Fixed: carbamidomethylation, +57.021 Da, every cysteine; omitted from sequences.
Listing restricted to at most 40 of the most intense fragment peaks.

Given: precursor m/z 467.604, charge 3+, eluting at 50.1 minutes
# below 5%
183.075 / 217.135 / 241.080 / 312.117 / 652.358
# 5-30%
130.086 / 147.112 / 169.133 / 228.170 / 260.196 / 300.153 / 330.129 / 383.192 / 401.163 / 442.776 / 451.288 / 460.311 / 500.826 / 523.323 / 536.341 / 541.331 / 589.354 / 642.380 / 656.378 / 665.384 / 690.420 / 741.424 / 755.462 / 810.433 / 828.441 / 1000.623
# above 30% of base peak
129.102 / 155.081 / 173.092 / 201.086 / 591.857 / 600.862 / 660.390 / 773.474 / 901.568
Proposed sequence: AEEAVKIAESILK (0.99)
Modifications: none
Molecular formula: C62H109N15O21
Calculated mass: 1399.7922 Da
Fragment annotation: 147.11 [y1]; 260.20 [y2]; 460.31 [y4]; 589.35 [y5]; 660.39 [y6]; 773.47 [y7]; 901.57 [y8]; 451.29 [y8 2+]; 500.83 [y9 2+]; 536.34 [y10 2+]; 600.86 [y11 2+]; 665.38 [y12 2+]; 201.09 [b2]; 330.13 [b3]; 401.16 [b4]; 129.10 [y1-H2O]; 130.09 [y1-NH3]; 642.38 [y6-H2O]; 755.46 [y7-H2O]; 442.78 [y8-NH3 2+]; 591.86 [y11-H2O 2+]; 656.38 [y12-H2O 2+]; 183.08 [b2-H2O]; 312.12 [b3-H2O]; 173.09 [a2]; 228.17 [int(VK)]; 300.15 [int(EAV)]

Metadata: Sample species: Homo sapiens. Peptides were produced with trypsin as the protease. Note that fragmentation was by HCD.